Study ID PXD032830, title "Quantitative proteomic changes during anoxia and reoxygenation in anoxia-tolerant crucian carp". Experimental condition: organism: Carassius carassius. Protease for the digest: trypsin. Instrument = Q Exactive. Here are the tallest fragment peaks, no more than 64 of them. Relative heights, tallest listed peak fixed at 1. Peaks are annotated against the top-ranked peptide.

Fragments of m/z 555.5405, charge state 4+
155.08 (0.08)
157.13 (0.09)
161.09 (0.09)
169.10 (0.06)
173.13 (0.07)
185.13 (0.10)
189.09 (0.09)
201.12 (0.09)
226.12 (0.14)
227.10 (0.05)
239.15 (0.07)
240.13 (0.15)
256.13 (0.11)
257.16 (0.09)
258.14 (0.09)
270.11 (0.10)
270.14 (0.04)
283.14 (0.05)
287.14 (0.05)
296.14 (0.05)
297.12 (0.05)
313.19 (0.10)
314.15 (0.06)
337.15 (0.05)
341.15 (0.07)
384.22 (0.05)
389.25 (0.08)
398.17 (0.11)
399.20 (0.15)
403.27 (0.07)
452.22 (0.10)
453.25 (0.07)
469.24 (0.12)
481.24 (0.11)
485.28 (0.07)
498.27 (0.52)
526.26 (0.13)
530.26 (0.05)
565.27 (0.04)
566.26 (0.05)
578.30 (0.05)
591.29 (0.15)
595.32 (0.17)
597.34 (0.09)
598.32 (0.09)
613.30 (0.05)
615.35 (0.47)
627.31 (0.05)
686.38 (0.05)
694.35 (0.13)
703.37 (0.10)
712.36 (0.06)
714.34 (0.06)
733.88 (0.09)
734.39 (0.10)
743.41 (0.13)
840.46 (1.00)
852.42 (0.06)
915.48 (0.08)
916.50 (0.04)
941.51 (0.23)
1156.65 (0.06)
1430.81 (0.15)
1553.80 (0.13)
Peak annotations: 389.25 (y3); 615.35 (y5); 686.38 (y6); 743.41 (y7); 840.46 (y8); 941.51 (y9); 733.88 (y14++); 1553.80 (y15); 185.13 (b2); 313.19 (b3); 384.22 (b4); 498.27 (b5); 595.32 (b6); 597.34 (y5-H2O); 598.32 (y5-NH3); 481.24 (b5-NH3); 578.30 (b6-NH3); 157.13 (a2); 155.08 (int(PG)); 169.10 (int(PA)); 226.12 (int(PGA)); 227.10 (int(PE)); 256.13 (int(PAS)); 257.16 (int(QK)); 270.11 (int(PGD)); 283.14 (int(ANP)); 314.15 (int(QAN)); 341.15 (int(PEN)); 398.17 (int(PGDQ)); 452.22 (int(PGAPE)); 469.24 (int(PENK)); 526.26 (int(PGDQK)); 566.26 (int(PGAPEN)); 627.31 (int(PGDQKT))
Top hit: LAQANPASPGDQKTPGAPENKK
Est. probability: 99%
Mods: none
Precursor error: -0.6 ppm
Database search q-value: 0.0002
Neutral mass: 2218.133 Da
Stretches of unproven order: L1-A2, P9-K13, P18-E19, N20-K22